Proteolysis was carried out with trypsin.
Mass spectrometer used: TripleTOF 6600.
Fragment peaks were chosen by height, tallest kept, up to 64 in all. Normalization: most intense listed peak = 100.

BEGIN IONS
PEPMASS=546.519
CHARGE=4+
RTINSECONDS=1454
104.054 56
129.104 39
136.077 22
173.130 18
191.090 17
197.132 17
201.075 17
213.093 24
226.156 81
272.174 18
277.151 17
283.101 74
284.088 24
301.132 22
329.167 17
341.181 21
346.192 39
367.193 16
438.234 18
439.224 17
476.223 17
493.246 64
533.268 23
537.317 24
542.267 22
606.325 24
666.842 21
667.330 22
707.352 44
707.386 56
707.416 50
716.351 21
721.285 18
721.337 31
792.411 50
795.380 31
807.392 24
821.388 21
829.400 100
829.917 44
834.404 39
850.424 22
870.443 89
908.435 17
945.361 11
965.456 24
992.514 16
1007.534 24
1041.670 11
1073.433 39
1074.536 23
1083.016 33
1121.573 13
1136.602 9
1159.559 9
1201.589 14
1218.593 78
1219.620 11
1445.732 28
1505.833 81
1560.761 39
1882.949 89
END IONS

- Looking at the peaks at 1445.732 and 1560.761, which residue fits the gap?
  Spacing 115.029 -> aspartate (D), residue mass 115.027.

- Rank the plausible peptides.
  1. QGDPKPDINPNHYTLFGNR: 99%

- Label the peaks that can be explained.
  136.077 [Y immonium]; 226.156 [int. PK]; 283.101 [b3-H2O+]; 284.088 [b3-NH3+]; 341.181 [int. DPK]; 438.234 [int. DPKP]; 439.224 [int. INPN]; 476.223 [y4-NH3+]; 493.246 [y4+]; 542.267 [p-NH3++++]; 606.325 [y5+]; 707.386 [y6+]; 829.400 [y14++]; 834.404 [b8-NH3+]; 870.443 [y7+]; 965.456 [b9+]; 1159.559 [b11-NH3+]; 1201.589 [y10-NH3+]; 1218.593 [y10+]; 1445.732 [y12+]; 1560.761 [y13+]; 1882.949 [y16+]

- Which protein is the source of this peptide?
  GST N-terminal domain-containing protein (T265_01195, A0A075A0N4), residues 29 to 47.

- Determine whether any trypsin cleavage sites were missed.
  The peptide contains none.